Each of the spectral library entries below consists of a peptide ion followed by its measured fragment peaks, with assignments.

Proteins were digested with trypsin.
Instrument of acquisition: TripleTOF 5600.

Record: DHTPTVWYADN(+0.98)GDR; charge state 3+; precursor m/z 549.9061
- 648.257, 100 "y6"
- 347.167, 83 "y3"
- 253.093, 82 "b2"
- 159.091, 80 "imm. W"
- 577.221, 76 "y5"
- 136.076, 75 "imm. Y"
- 462.196, 72 "y4"
- 354.141, 57 "b3"
- 837.392, 48 "b7"
- 633.297, 44 "b6-H2O"
- 811.325, 42 "y7"
- 175.120, 36 "y1"
- 651.309, 33 "b6"
- 336.134, 29 "b3-H2O"
- 534.225, 21 "b5-H2O"
- 130.064, 19
- 445.169, 19 "y4-NH3"
- 819.379, 17 "b7-H2O"
- 235.092, 16
- 615.294, 15
- 292.104, 15
- 552.244, 14 "b5"
- 315.175, 14
- 305.131, 13
- 207.115, 13
- 132.080, 13
- 187.088, 12
- 322.155, 12
- 110.071, 11 "imm. H"
- 516.219, 11
- 416.191, 11
- 239.111, 10
- 260.106, 10
- 290.143, 10 "y2"
- 280.165, 10
- 288.083, 10 "int. DN(+0.98)G"
- 282.146, 9
- 623.306, 9
- 605.303, 9
- 837.406, 9
Probability: 0.99